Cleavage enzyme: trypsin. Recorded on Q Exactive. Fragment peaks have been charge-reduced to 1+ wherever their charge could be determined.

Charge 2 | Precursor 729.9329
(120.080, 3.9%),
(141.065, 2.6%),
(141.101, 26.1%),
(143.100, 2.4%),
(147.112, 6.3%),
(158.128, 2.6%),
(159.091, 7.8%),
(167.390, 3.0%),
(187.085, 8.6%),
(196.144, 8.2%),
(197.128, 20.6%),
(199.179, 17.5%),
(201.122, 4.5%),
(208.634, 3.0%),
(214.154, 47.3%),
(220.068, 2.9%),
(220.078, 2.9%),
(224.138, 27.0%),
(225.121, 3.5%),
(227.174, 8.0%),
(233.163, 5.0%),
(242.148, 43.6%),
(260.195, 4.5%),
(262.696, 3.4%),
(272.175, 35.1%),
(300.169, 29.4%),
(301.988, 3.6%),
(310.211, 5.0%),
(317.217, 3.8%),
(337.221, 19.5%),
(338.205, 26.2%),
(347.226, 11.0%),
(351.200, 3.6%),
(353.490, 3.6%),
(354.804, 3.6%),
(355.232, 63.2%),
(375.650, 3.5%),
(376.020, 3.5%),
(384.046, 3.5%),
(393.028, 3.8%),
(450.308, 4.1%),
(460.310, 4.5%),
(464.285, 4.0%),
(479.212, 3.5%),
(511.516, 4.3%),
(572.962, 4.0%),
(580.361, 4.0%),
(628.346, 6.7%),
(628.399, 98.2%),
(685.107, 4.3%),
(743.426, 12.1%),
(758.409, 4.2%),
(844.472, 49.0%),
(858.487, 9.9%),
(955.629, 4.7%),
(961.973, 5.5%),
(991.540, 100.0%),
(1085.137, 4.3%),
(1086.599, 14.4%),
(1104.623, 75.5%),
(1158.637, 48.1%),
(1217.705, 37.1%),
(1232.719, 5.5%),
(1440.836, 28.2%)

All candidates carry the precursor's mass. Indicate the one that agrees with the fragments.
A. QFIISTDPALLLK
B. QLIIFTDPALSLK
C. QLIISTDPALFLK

B - QLIIFTDPALSLK. Count the b and y ions that match: 3 for A, 12 for B and 7 for C.

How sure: secure, 99%
Ions assigned:
* 991.540 = y(9)
* 628.399 = y(6)
* 1104.623 = y(10)
* 355.232 = b(3)
* 844.472 = y(8)
* 214.154 = a(2)
* 242.148 = b(2)
* 1217.705 = y(11)
* 224.138 = b(2)-H2O
* 338.205 = b(3)-NH3
* 337.221 = b(3)-H2O
* 199.179 = internal-LI-CO
* 743.426 = y(7)
* 347.226 = y(3)
* 227.174 = internal-LI
* 147.112 = y(1)
* 260.195 = y(2)
* 201.122 = internal-LS
* 460.310 = y(4)
* 450.308 = b(4)-H2O
* 120.080 = imm F
* 225.121 = b(2)-NH3